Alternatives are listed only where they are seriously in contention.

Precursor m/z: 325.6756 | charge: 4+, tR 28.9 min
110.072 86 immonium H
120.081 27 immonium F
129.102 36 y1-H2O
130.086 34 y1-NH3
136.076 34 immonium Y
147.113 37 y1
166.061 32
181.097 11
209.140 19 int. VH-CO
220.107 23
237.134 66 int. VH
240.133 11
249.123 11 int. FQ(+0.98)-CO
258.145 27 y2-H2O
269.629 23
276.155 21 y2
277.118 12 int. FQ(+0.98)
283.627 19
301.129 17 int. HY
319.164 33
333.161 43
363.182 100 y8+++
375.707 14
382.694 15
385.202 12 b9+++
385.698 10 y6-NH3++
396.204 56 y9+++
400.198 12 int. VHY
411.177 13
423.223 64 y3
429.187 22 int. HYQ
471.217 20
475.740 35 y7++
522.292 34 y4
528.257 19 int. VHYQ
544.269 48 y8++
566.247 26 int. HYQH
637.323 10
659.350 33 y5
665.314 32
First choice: LVHYQHVFQ(+0.98)K
Confidence: 99%
Precursor error: -3.0 ppm | From protein: Calpain-13 (CAPN13, Q6MZZ7) | Organism: Homo sapiens | Order not fixed by the main ion series: Y4-Q5

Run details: The biological source of the sample is Homo sapiens. Cleavage enzyme: trypsin. Acquired with HCD fragmentation.